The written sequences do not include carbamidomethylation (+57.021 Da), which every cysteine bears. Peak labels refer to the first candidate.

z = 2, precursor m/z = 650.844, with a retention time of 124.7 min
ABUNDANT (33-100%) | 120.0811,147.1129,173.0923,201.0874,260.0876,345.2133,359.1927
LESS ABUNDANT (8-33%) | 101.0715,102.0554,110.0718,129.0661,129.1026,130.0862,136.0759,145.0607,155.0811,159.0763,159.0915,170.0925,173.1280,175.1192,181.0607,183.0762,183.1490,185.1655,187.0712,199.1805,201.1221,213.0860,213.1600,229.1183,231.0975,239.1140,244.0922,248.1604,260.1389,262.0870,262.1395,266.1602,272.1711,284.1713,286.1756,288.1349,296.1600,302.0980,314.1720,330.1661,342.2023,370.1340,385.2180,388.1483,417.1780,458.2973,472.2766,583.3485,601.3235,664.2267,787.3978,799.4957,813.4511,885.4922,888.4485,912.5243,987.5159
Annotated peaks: y1 at 147.1129, y2 at 262.1395, y3 at 359.1927, y4 at 472.2766, y5 at 601.3235, y6 at 787.3978, y7 at 888.4485, y8 at 987.5159, b2 at 201.0874, b3 at 314.1720, y1-H2O at 129.1026, y1-NH3 at 130.0862, b2-H2O at 183.0762, b3-H2O at 296.1600, a1 at 102.0554, a2 at 173.0923, a3 at 286.1756, int TWE at 417.1780, imm W at 159.0915
Candidates, best first:
- EALVTWELPDK [very strong]
Mods: none
Elemental formula: C60H93N13O19
Calculated mass: 1299.6711 Da
Bond coverage: 9 of 10
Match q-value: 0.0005
Precursor neutral mass: 1299.673 Da

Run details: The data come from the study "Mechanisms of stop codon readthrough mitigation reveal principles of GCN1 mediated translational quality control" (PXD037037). The study covers Caenorhabditis elegans and Homo sapiens. The protease here was trypsin. The fragmentation method was HCD, and the measurements were made on Q Exactive HF.